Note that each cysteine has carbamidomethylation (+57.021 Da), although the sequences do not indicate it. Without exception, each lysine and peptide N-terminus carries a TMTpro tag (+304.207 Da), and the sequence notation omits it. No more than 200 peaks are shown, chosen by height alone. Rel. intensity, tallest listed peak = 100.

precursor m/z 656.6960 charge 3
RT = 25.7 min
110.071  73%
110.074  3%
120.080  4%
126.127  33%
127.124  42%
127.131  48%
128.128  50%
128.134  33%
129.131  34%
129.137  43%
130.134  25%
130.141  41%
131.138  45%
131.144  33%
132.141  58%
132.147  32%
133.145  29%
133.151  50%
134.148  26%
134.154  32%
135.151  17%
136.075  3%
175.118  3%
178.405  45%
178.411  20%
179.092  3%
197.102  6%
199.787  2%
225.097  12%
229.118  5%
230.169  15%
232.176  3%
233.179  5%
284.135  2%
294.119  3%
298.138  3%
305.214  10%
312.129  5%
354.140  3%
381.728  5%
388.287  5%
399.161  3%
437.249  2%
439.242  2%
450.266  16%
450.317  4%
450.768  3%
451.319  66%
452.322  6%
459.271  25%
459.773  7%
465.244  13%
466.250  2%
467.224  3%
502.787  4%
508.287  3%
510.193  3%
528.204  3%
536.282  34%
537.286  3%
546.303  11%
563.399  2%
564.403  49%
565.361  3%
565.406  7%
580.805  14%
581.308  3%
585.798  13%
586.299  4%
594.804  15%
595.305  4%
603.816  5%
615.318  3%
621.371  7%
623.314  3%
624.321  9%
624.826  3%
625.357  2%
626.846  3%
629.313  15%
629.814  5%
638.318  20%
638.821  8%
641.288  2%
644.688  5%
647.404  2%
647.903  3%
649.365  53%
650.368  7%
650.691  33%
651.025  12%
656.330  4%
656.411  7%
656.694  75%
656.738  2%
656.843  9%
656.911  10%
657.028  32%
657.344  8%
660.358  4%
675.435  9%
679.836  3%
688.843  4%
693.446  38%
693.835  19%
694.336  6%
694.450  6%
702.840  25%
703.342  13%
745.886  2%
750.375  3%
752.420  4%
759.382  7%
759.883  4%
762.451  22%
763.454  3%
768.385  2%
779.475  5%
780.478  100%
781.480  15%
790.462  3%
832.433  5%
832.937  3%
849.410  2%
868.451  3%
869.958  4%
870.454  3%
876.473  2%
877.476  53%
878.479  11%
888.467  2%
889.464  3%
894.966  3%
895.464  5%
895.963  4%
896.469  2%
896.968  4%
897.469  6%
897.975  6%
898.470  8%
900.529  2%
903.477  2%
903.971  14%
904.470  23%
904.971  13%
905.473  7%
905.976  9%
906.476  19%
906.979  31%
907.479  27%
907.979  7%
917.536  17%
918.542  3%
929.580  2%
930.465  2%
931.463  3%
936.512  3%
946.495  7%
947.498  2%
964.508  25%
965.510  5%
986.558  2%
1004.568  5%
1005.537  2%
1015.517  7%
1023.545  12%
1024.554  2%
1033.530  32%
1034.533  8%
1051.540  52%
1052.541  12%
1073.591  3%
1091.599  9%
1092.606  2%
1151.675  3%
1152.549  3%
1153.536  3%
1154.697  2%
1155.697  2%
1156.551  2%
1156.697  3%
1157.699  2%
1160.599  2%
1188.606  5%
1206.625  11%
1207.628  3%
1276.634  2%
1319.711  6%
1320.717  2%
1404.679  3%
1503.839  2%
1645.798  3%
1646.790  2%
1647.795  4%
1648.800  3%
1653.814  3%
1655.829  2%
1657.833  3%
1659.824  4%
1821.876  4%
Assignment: CALLDSSHSELK, near certain
PTMs: only the fixed ones | Chemical formula: C72[13C]14H144N18[15N]4O27S | Theoretical neutral mass: 1967.0643 Da | Intensity explained: 77% | Cleavages seen: 11 of 11 | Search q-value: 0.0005 | Protein's organism: Homo sapiens | Observed mass: 1967.066 Da | Cleavage: one end was not made by the enzyme
Explained peaks:
| m/z | ion |
|---|---|
| 451.32 | y1+ +K |
| 564.40 | y2+ +L |
| 693.45 | y3+ +E |
| 780.48 | y4+ +S |
| 917.54 | y5+ +H |
| 459.27 | y5++ |
| 1004.57 | y6+ +S |
| 502.79 | y6++ |
| 1091.60 | y7+ +S |
| 546.30 | y7++ |
| 1206.63 | y8+ +D |
| 603.82 | y8++ |
| 1319.71 | y9+ +L |
| 660.36 | y9++ |
| 1503.84 | y11+ +AL |
| 752.42 | y11++ |
| 465.24 | b1+ +C |
| 536.28 | b2+ +A |
| 649.37 | b3+ +L |
| 762.45 | b4+ +L |
| 877.48 | b5+ +D |
| 964.51 | b6+ +S |
| 1051.54 | b7+ +S |
| 1188.61 | b8+ +H |
| 594.80 | b8++ |
| 638.32 | b9++ +S |
| 1404.68 | b10+ +E |
| 702.84 | b10++ |
| 759.38 | b11++ +L |
| 675.44 | y3-H2O+ |
| 450.27 | y5-H2O++ |
| 986.56 | y6-H2O+ |
| 1073.59 | y7-H2O+ |
| 946.50 | b6-H2O+ |
| 1033.53 | b7-H2O+ |
| 585.80 | b8-H2O++ |
| 629.31 | b9-H2O++ |
| 693.84 | b10-H2O++ |
| 750.38 | b11-H2O++ |
| 437.25 | a1+ |
| 508.29 | a2+ |
| 621.37 | a3+ |
| 936.51 | a6+ |
| 1023.55 | a7+ |
| 1160.60 | a8+ |
| 650.69 | prec-H2O+++ |
| 656.69 | prec+++ |
| 197.10 | internal-SH-CO |
| 225.10 | internal-SH |
| 229.12 | internal-LD |
| 294.12 | internal-SSH-H2O |
| 312.13 | internal-SSH |
| 354.14 | internal-HSE |
| 399.16 | internal-SSHS |
| 467.22 | internal-HSEL |
| 110.07 | imm H |
| 305.21 | tag ion |
| 126.13 | tag reporter |
| 127.12 | tag reporter |
| 127.13 | tag reporter |
| 128.13 | tag reporter |
| 128.13 | tag reporter |
| 129.13 | tag reporter |
| 129.14 | tag reporter |
| 130.13 | tag reporter |
| 130.14 | tag reporter |
| 131.14 | tag reporter |
| 131.14 | tag reporter |
| 132.14 | tag reporter |
| 132.15 | tag reporter |
| 133.15 | tag reporter |
| 133.15 | tag reporter |
| 134.15 | tag reporter |
| 134.15 | tag reporter |
| 135.15 | tag reporter |
| 450.77 | y5-H2O++ 13C |
| 452.32 | y1+ 13C |
| 459.77 | y5++ 13C |
| 466.25 | b1+ 13C |
| 537.29 | b2+ 13C |
| 565.41 | y2+ 13C |
| 586.30 | b8-H2O++ 13C |
| 595.31 | b8++ 13C |
| 629.81 | b9-H2O++ 13C |
| 638.82 | b9++ 13C |
| 650.37 | b3+ 13C |
| 651.03 | prec-H2O+++ 13C |
| 694.34 | b10-H2O++ 13C |
| 694.45 | y3+ 13C |
| 703.34 | b10++ 13C |
| 759.88 | b11++ 13C |
| 763.45 | b4+ 13C |
| 781.48 | y4+ 13C |
| 878.48 | b5+ 13C |
| 918.54 | y5+ 13C |
| 947.50 | b6-H2O+ 13C |
| 965.51 | b6+ 13C |
| 1024.55 | a7+ 13C |
| 1034.53 | b7-H2O+ 13C |
| 1052.54 | b7+ 13C |
| 1092.61 | y7+ 13C |
| 1207.63 | y8+ 13C |
| 1320.72 | y9+ 13C |

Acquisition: Material from Homo sapiens was analysed. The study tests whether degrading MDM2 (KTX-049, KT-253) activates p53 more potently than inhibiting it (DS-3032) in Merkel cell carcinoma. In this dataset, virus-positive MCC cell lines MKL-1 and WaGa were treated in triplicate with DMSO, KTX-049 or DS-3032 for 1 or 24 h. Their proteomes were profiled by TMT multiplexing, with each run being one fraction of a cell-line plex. The digestion used trypsin. MS instrument: Orbitrap Fusion Lumos | fragmentation: HCD.